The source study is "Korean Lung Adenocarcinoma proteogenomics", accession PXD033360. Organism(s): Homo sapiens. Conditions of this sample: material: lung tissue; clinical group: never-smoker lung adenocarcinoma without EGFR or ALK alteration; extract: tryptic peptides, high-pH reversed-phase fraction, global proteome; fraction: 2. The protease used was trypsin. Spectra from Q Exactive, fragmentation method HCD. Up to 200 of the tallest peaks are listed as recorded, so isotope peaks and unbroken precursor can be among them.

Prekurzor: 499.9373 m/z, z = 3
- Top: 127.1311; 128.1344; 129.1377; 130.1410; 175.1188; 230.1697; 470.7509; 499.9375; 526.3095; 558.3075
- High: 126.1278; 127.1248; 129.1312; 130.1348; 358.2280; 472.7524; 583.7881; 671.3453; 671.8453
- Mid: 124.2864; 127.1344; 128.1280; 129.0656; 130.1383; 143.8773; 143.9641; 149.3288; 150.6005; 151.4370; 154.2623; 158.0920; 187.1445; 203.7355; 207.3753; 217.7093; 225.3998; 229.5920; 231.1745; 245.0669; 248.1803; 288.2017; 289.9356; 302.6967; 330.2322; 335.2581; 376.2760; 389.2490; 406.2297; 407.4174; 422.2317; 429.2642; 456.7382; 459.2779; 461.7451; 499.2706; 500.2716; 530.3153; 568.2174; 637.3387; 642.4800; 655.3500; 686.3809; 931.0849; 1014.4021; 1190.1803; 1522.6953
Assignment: [TMT6plex]-QAEEREHTLR
Assignment confidence: 99%
Modifications: a TMT 6/10/11-plex tag on the N-terminus
Calculated mass: 1496.7898 Da
Bonds covered: 9 of 9
Protein match: TRIO and F-actin-binding protein (TRIOBP, Q9H2D6)
Species: Homo sapiens
Precursor neutral mass: 1496.790 Da
What each peak is:
ion	m/z
y1	175.12
y2	288.20
y3	389.25
y4	526.31
y5	655.35
y6(2+)	406.23
y7(2+)	470.75
b1	358.23
b2	429.26
b3	558.31
b5(2+)	422.23
y1-NH3	158.09
y5-H2O	637.34
y7-H2O(2+)	461.75
a1	330.23
a3	530.32
precursor(3+)	499.94
whole tag	230.17
reporter ion	126.13
reporter ion	127.12
reporter ion	127.13
reporter ion	127.13
reporter ion	128.13
reporter ion	128.13
reporter ion	129.13
reporter ion	129.14
reporter ion	130.13
reporter ion	130.14
reporter ion	130.14
whole tag M+1	231.17
precursor(3+) M+1	500.27